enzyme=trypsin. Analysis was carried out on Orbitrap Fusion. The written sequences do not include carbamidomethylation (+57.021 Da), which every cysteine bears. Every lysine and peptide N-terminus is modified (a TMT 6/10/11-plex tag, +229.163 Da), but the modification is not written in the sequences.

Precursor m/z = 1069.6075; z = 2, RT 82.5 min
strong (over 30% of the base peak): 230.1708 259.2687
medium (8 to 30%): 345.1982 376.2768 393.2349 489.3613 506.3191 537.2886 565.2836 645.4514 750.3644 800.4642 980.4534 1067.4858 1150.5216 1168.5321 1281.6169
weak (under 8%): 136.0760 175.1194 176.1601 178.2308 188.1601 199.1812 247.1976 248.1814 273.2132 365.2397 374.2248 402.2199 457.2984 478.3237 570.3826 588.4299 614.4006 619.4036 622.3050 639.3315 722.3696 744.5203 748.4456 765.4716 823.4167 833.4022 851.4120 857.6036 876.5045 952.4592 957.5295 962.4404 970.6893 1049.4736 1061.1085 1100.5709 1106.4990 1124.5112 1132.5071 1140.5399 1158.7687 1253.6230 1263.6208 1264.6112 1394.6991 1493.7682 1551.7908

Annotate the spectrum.
136.08 Y immonium, 230.17 intact tag, 345.20 b1, 374.22 a2, 376.28 y1, 402.22 b2, 489.36 y2, 537.29 a3, 565.28 b3, 588.43 y3, 622.31 b4, 645.45 y4, 722.37 a5, 744.52 y5, 750.36 b5, 823.42 a6, 833.40 b6-H2O, 851.41 b6, 857.60 y6, 952.46 a7, 962.44 b7-H2O, 970.69 y7, 980.45 b7, 1049.47 b8-H2O, 1061.11 precursor-NH3++, 1067.49 b8, 1140.54 a9, 1150.52 b9-H2O, 1158.77 y9, 1168.53 b9, 1253.62 a10, 1281.62 b10, 1394.70 b11, 1493.77 b12

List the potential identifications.
DGYGQTESTLLVGVLK
Est. probability: 99%
Also possible: none close
Probably co-isolated: YLIEQYGGADGELAAALR [z=2] - 175.12 y1, 506.32 b2, 614.40 y6, 619.40 b3, 748.45 b4, 800.46 y8, 876.50 b5, 1100.57 y12